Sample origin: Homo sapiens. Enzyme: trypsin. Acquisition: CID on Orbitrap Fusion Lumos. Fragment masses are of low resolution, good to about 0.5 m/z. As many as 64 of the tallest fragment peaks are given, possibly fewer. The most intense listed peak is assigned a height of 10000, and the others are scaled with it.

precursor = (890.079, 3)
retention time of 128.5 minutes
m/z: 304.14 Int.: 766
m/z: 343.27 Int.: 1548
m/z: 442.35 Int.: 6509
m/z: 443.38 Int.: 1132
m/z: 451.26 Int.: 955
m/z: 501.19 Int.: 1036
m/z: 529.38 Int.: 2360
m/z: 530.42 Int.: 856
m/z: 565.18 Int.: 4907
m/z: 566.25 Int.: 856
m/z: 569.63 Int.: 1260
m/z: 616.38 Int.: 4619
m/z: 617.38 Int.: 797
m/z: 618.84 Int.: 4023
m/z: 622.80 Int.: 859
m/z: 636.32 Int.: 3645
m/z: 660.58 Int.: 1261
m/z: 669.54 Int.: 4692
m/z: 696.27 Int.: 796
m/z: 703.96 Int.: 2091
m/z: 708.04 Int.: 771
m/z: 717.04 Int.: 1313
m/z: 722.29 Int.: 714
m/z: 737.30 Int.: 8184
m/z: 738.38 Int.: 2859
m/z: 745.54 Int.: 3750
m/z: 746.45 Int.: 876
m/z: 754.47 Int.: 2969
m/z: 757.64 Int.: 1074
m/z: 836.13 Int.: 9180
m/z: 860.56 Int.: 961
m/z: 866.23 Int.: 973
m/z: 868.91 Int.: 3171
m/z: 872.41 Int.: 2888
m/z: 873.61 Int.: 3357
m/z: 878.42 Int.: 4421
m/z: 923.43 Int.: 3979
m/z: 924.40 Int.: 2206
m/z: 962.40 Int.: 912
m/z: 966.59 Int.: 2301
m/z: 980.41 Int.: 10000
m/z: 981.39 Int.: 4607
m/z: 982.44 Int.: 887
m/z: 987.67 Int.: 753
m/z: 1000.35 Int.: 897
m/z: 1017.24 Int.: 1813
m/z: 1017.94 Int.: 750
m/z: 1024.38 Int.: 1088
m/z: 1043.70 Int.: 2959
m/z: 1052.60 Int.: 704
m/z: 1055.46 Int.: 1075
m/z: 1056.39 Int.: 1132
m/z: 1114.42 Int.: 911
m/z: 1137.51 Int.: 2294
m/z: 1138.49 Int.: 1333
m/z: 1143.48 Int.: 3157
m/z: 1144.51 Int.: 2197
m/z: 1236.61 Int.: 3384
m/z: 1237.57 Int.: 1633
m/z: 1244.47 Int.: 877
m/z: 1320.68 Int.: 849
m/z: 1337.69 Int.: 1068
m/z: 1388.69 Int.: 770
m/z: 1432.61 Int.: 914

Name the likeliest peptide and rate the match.
[+229.1629]-LVSSPC[+57.0215]C[+47.9847]IVTSTYGWTANM[+15.9949]ER (85%)

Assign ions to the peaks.
304.14	y2
451.26	y3
565.18	y4
636.32	y5
737.30	y6
923.43	y7
980.41	y8
1143.48	y9
1244.47	y10
622.80	y10(2+)
1432.61	y12
717.04	y12(2+)
1114.42	y19(2+)
343.27	b1
442.35	b2
529.38	b3
616.38	b4
1024.38	b7
1137.51	b8
1236.61	b9
618.84	b9(2+)
1337.69	b10
669.54	b10(2+)
873.61	b14(2+)
966.59	b15(2+)
1017.24	b16(2+)
1052.60	b17(2+)
962.40	y8-H2O
708.04	y12-H2O(2+)
1017.94	y17-H2O(2+)
703.96	b11-H2O(2+)
754.47	b12-H2O(2+)
836.13	b13-H2O(2+)
1043.70	b17-H2O(2+)
443.38	b2+i
530.42	b3+i
566.25	y4+i
617.38	b4+i
738.38	y6+i
924.40	y7+i
981.39	y8+i
1138.49	b8+i
1144.51	y9+i
1237.57	b9+i

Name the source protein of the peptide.
Heat shock protein HSP 90-beta (HSP90AB1, P08238), residues 584 to 604.

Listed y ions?
y2, y3, y4, y5, y6, y7, y8, y9, y10, y12 and y19.

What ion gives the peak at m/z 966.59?
Peak at m/z 966.59, assigned b15(2+): the first 15 residues (LVSSPCCIVTSTYGW), charge 2+.